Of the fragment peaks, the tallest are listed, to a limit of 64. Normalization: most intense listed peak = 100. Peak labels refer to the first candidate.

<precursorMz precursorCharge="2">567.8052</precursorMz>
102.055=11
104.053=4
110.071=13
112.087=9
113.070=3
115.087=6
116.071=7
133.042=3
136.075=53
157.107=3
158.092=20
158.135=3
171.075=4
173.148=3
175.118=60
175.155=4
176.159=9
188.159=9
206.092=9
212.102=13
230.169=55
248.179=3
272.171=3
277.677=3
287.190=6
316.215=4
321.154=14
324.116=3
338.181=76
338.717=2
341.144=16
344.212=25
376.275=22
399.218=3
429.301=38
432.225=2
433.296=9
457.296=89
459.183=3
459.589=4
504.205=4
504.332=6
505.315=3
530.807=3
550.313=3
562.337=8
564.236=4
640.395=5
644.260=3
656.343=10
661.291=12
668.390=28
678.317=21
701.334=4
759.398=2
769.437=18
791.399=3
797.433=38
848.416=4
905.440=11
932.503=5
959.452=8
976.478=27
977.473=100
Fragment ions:
* 175.118 = y1
* 338.181 = y2
* 678.317 = y5
* 791.399 = y6
* 848.416 = y7
* 287.190 = b1
* 344.212 = b2
* 457.296 = b3
* 668.390 = b5
* 797.433 = b6
* 157.107 = y1-H2O
* 158.092 = y1-NH3
* 321.154 = y2-NH3
* 564.236 = y4-NH3
* 661.291 = y5-NH3
* 316.215 = a2
* 429.301 = a3
* 640.395 = a5
* 769.437 = a6
* 212.102 = internal PN
* 341.144 = internal PNE
* 504.205 = internal PNEY
* 102.055 = immonium E
* 112.087 = immonium R-NH3
* 136.075 = immonium Y
* 230.169 = intact tag
Peptide candidates:
- [+229.1629]-GGIPNEYR - strong
Modifications: a TMT 6/10/11-plex tag on the N-terminus; Chemical formula: C47[13C]4H80N13[15N]O15; Monoisotopic mass: 1133.6032 Da; Backbone bonds with an ion: 6 of 7; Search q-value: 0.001; Protein match: Rab-GAP TBC domain-containing protein (NEMVEDRAFT_v1g13429, A7SQ41); Residues: 36-43; Species: Nematostella vectensis; Residues whose order the peaks leave open: P4-N5

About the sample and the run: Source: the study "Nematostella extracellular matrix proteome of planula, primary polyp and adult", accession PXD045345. The analysed material came from Nematostella vectensis. Conditions of this sample: material: decellularized mesoglea (extracellular matrix). enzyme=trypsin. The instrument used was Q Exactive.